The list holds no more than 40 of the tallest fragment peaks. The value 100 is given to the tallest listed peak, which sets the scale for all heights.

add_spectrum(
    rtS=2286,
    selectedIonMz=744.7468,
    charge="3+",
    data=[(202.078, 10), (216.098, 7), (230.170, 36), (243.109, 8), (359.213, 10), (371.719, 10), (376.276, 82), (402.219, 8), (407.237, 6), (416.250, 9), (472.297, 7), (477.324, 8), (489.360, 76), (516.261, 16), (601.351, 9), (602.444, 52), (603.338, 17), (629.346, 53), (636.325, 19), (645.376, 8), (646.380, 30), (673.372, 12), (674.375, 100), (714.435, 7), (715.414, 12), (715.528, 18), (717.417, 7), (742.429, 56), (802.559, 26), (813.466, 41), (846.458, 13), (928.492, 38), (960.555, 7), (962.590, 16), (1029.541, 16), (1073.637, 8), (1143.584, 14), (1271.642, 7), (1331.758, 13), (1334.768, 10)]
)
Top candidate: (+229.16)-N(+0.98)GTLVMPAINVNDSVTK(+229.16) (low)
Matched peaks: 376.276 y(1), 230.170 intact tag, 846.458 b(6), 715.414 b(5), 477.324 y(2), 402.219 b(2)

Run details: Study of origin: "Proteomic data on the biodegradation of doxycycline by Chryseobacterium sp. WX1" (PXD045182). The sample was sourced from Chryseobacterium sp. P567. Recorded for this sample: strain: WX1; material: cells; time: 24 h; medium: doxycycline degradation medium. Protease: trypsin. Note that the data were acquired on Orbitrap Exploris 480 with HCD fragmentation.